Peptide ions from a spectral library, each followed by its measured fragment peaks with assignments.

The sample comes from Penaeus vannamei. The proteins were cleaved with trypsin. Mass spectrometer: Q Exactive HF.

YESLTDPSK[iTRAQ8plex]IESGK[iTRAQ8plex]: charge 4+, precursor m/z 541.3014
102.055 (I=15) <immonium E> / 110.072 (I=41) / 136.076 (I=100) <immonium Y> / 141.093 (I=18) / 143.101 (I=22) / 145.100 (I=40) / 147.110 (I=16) / 153.108 (I=16) / 156.077 (I=23) / 157.097 (I=16) /
158.081 (I=12) / 159.104 (I=13) / 160.088 (I=21) / 161.111 (I=11) / 163.111 (I=15) / 173.129 (I=19) / 175.121 (I=14) / 201.124 (I=16) / 201.182 (I=51) / 203.183 (I=18) /
219.193 (I=57) / 221.194 (I=16) / 253.078 (I=10) / 265.119 (I=30) <a2> / 293.113 (I=28) <b2> / 305.209 (I=51) / 323.218 (I=17) / 352.245 (I=19) / 362.134 (I=11) <b3-H2O> / 370.241 (I=12) /
380.146 (I=15) <b3> / 388.285 (I=12) / 451.315 (I=49) <y1> / 508.340 (I=39) <y2> / 509.297 (I=11) / 595.371 (I=48) <y3> / 599.385 (I=12) / 709.305 (I=10) <b6> / 724.416 (I=20) <y4> / 735.453 (I=18)
Confidence: confident

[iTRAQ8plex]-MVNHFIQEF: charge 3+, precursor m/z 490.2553
101.071 (I=10) <immonium Q> / 102.055 (I=14) <immonium E> / 104.053 (I=6) <immonium M> / 110.071 (I=74) <immonium H> / 136.076 (I=6) / 143.101 (I=6) / 145.099 (I=8) / 153.109 (I=18) / 158.080 (I=12) / 160.088 (I=10) /
163.098 (I=8) / 166.086 (I=77) <y1> / 175.119 (I=7) / 191.081 (I=12) / 201.182 (I=10) / 219.192 (I=9) / 231.113 (I=20) / 233.164 (I=8) / 241.081 (I=8) / 253.079 (I=14) /
277.118 (I=31) <y2-H2O> / 304.166 (I=8) / 305.209 (I=13) <whole tag> / 371.206 (I=6) / 376.243 (I=8) / 379.716 (I=34) / 393.210 (I=6) / 393.714 (I=100) <b4(2+)> / 418.291 (I=7) / 419.994 (I=10) /
436.251 (I=18) <b1> / 451.313 (I=11) / 453.251 (I=19) / 467.248 (I=41) <b5(2+)> / 523.789 (I=8) <b6(2+)> / 535.320 (I=12) <b2> / 564.364 (I=12) / 649.362 (I=62) <b3> / 758.428 (I=7) <a4> / 786.422 (I=24) <b4>
Confidence: confident

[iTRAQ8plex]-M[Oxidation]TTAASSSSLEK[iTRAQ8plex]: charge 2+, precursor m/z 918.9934
102.055 (I=23) <immonium E> / 104.053 (I=34) <immonium M> / 133.090 (I=32) / 143.101 (I=23) / 145.099 (I=36) / 185.092 (I=31) / 201.182 (I=58) / 219.193 (I=57) / 240.098 (I=20) / 250.151 (I=99) /
258.109 (I=53) / 298.123 (I=14) / 305.210 (I=24) <whole tag> / 404.279 (I=100) / 451.316 (I=80) <y1> / 475.317 (I=49) / 490.273 (I=31) / 554.303 (I=16) / 580.360 (I=55) <y2> / 588.401 (I=49) /
618.824 (I=82) / 693.444 (I=23) <y3> / 703.428 (I=77) / 746.418 (I=14) / 767.377 (I=14) / 767.881 (I=17) / 776.386 (I=16) / 780.477 (I=28) <y4> / 850.496 (I=51) / 867.508 (I=32) <y5> /
954.542 (I=27) <y6> / 962.492 (I=15) / 979.539 (I=67) / 1041.571 (I=36) <y7> / 1107.599 (I=37) / 1112.613 (I=28) <y8> / 1132.604 (I=12) / 1183.650 (I=12) <y9> / 1236.640 (I=59) / 1367.677 (I=17)
Confidence: confident

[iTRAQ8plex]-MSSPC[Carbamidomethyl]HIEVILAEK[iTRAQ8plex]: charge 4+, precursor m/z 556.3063
102.055 (I=9) <immonium E> / 110.071 (I=34) <immonium H> / 136.076 (I=11) / 143.101 (I=7) / 145.099 (I=9) / 153.108 (I=8) / 156.077 (I=7) / 159.091 (I=13) / 160.087 (I=8) / 173.091 (I=6) /
175.119 (I=8) / 186.140 (I=10) / 201.182 (I=24) / 203.184 (I=6) / 219.193 (I=26) / 221.194 (I=6) / 253.079 (I=7) / 305.209 (I=11) <whole tag> / 418.293 (I=6) / 434.248 (I=9) /
436.252 (I=6) <b1> / 451.315 (I=51) <y1> / 488.733 (I=8) / 502.732 (I=36) <b6(2+)> / 533.317 (I=13) / 545.272 (I=6) / 559.273 (I=23) <b7(2+)> / 562.348 (I=10) <y2-H2O> / 580.359 (I=23) <y2> / 609.797 (I=8) /
623.290 (I=7) / 623.795 (I=100) <b8(2+)> / 632.388 (I=8) / 651.397 (I=19) <y3> / 659.331 (I=11) / 673.329 (I=67) <b9(2+)> / 729.872 (I=12) <b10(2+)> / 737.370 (I=6) / 850.451 (I=6) / 867.398 (I=10) <b5>
Confidence: confident